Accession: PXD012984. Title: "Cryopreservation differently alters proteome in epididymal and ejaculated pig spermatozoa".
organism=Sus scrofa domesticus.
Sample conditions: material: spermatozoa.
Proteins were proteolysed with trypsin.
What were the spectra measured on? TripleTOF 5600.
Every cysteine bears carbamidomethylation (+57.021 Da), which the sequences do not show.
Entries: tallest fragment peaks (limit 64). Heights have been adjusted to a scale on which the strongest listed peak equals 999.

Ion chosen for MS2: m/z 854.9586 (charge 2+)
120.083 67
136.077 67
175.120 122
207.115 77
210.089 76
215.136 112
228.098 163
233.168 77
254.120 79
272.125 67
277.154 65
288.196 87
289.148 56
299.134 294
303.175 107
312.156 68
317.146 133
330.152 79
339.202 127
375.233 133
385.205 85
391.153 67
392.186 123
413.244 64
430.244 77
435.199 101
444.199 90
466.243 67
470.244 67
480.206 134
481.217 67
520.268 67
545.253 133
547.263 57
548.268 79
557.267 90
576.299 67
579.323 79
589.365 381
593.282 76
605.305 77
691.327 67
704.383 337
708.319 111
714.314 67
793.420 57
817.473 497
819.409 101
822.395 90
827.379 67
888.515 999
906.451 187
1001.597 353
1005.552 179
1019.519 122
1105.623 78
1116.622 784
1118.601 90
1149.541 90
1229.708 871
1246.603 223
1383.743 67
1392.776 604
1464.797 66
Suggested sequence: GSTAYLDIALDTISIR (confidence 99%)
PTMs: none | Chemical formula: C75H125N19O26 | Precursor mass error: -1.0 ppm | Bond coverage: 10 of 15 | Neutral mass: 1707.903 Da | Residues the ladder does not order: G1-A4, T12-I13, S14-I15
Marked peaks: y1 (175.120), y3 (375.233), y5 (589.365), y6 (704.383), y7 (817.473), y8 (888.515), y9 (1001.597), y10 (1116.622), y11 (1229.708), y12 (1392.776), b4 (317.146), b5 (480.206), b6 (593.282), b7 (708.319), b3-H2O (228.098), b4-H2O (299.134), a4 (289.148), int TI (215.136), int YL (277.154), imm(Y) (136.077)